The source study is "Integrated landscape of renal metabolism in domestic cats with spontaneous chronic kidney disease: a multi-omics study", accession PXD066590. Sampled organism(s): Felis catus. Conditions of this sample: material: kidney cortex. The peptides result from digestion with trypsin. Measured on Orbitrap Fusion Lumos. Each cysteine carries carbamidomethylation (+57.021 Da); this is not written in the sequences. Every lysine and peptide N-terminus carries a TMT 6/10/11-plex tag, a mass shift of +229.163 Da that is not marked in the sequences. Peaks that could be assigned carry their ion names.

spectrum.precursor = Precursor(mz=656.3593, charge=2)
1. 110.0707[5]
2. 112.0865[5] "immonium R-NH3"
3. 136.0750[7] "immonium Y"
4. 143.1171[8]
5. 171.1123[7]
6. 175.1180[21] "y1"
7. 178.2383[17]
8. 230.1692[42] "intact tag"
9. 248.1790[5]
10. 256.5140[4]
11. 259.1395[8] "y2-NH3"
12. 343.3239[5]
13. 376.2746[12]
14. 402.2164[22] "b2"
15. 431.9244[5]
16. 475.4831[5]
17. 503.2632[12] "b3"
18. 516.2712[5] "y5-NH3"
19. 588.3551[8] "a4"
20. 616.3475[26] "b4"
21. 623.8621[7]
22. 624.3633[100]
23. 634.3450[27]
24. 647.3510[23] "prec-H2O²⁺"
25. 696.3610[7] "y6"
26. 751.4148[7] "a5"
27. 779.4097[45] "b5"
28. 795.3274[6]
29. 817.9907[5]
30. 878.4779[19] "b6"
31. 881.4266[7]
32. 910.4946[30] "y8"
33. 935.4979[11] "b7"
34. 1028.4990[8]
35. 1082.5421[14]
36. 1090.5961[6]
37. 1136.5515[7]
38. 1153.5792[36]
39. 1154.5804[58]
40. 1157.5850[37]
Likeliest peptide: GDTLYVGTTR, 0.99
Modifications: only the fixed ones; Calculated monoisotopic mass: 1310.7033 Da; Error: +0.6 ppm; Share of listed intensity explained: 43%; Bond coverage: 7 of 9; Source protein: EMAP like 2 (EML2, A0ABI8AKQ9); Protein positions: 548-557; Species: Felis catus; Measured neutral mass: 1310.704 Da